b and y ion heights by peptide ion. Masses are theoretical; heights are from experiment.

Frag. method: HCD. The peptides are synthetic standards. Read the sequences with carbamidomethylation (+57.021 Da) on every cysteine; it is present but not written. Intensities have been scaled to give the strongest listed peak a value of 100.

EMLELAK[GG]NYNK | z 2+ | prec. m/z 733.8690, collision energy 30
147.113	10	y1
261.090	71	b2
261.156	21	y2
374.174	27	b3
424.219	15	y3
482.764	8	y7^2
503.217	25	b4
538.262	43	y4
547.285	6	y8^2
603.828	13	y9^2
616.301	7	b5
687.338	6	b6
780.400	56	y5
851.437	100	y6
929.476	4	b7
964.521	86	y7
1093.564	69	y8
1206.648	37	y9

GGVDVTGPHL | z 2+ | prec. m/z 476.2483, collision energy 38
115.050	11	b2
214.119	33	b3
269.161	77	y2
329.146	43	b4
366.214	72	y3
423.235	66	y4
428.214	2	b5
524.283	100	y5
623.351	36	y6
738.378	75	y7
837.446	2	y8

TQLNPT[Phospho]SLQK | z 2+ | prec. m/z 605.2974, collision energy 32
147.113	12	y1
230.114	100	b2
275.171	6	y2
343.198	15	b3
388.255	5	y3
434.202	1	y7^2
457.241	4	b4
475.287	14	y4
753.354	14	y6
867.397	16	y7
980.481	25	y8

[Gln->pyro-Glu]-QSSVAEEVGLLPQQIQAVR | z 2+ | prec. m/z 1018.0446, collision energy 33
175.119	21	y1
274.187	3	y2
345.224	4	y3
385.172	36	b4
456.209	37	b5
473.283	9	y4
585.251	24	b6
586.367	4	y5
714.294	19	b7
714.426	4	y6
813.362	10	b8
870.384	15	b9
939.537	100	y8
962.529	4	y18^2
1052.621	34	y9
1165.705	8	y10
1222.727	36	y11
1321.795	10	y12
1450.838	5	y13

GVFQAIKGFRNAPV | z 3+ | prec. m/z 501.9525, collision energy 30
118.086	3	y1
157.097	13	b2
215.139	23	y2
304.166	2	b3
444.756	10	y8^2
536.817	26	y10^2
556.320	2	y5
600.846	19	y11^2
616.345	2	b6
645.359	15	b12^2
674.380	100	y12^2
703.389	2	y6
760.410	22	y7
888.505	15	y8
1001.589	6	y9
1072.626	8	y10

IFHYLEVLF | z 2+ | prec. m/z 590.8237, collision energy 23
166.086	52	y1
279.170	28	y2
378.239	1	y3
398.219	1	b3
402.208	1	b6^2
451.742	13	b7^2
508.284	15	b8^2
561.282	2	b4
674.366	4	b5
803.409	20	b6
902.477	100	b7
1015.561	49	b8